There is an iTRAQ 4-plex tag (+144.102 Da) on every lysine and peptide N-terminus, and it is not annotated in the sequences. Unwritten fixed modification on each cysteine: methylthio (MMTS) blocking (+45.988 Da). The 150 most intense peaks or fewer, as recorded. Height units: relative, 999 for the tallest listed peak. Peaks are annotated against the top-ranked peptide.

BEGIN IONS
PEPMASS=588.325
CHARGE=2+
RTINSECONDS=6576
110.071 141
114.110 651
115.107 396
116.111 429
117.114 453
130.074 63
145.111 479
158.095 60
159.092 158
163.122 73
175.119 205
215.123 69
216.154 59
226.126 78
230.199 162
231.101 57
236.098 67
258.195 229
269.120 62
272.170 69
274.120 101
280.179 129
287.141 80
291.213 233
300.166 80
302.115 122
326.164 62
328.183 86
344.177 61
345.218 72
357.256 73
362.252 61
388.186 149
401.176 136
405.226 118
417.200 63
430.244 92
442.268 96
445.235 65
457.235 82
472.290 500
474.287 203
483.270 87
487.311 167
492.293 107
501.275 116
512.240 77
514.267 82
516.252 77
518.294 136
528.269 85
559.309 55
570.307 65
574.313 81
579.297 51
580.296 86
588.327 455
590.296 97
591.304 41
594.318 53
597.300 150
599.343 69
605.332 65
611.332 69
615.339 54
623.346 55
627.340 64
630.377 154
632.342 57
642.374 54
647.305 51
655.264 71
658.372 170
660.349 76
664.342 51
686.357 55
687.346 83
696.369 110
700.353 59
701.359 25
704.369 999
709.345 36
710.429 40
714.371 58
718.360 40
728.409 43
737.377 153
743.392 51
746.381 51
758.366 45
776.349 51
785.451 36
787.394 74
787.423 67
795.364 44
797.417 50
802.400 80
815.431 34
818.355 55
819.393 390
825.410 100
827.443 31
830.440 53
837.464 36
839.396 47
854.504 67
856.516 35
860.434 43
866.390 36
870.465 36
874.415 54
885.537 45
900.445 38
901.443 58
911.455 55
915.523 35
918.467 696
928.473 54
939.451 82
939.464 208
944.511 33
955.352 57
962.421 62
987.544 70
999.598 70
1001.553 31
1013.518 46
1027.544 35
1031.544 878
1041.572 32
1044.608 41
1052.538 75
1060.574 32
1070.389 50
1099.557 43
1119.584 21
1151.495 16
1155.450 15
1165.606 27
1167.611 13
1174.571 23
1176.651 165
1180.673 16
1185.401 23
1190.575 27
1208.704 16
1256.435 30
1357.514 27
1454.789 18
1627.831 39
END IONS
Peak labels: 704.369 = y5 | 918.467 = y7 | 114.110 = tag reporter | 472.290 = b3 | 588.327 = p++ | 117.114 = tag reporter | 116.111 = tag reporter | 115.107 = tag reporter | 819.393 = y6 | 258.195 = b1 | 175.119 = y1 | 658.372 = b4 | 230.199 = a1 | 159.092 = imm. W | 630.377 = a4 | 388.186 = y3-NH3 | 518.294 = y4 | 501.275 = y4-NH3 | 687.346 = y5-NH3 | 514.267 = internal VDWL | 287.141 = y2-NH3 | 357.256 = b2 | 854.504 = b6-H2O | 344.177 = y5-NH3++ | 158.095 = y1-NH3 | 901.443 = y7-NH3 | 686.357 = y5-H2O | 900.445 = y7-H2O | 1001.553 = b7
Proposed sequence: IVDWLTER (prob. 99%)
Modified residues: only the fixed ones; Chemical formula: C51[13C]3H86N13[15N]O15; Monoisotopic mass: 1174.6468 Da; Intensity explained: 44%; Bonds covered: 5 of 7; Source protein: Adenylosuccinate synthetase (purA, P52151); Protein positions: 20-27; Residues the ladder does not order: L5-E7

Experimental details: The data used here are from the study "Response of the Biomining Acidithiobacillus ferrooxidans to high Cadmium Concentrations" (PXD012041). The sample was prepared from Acidithiobacillus ferrooxidans ATCC 53993. Sample details: strain: ATCC 53993; material: cells; itraq mix: control (114), adapted to 100 mM CdSO4 (115), 60 min shock in 75 mM CdSO4 (116). enzyme=trypsin. Acquired on TripleTOF 5600.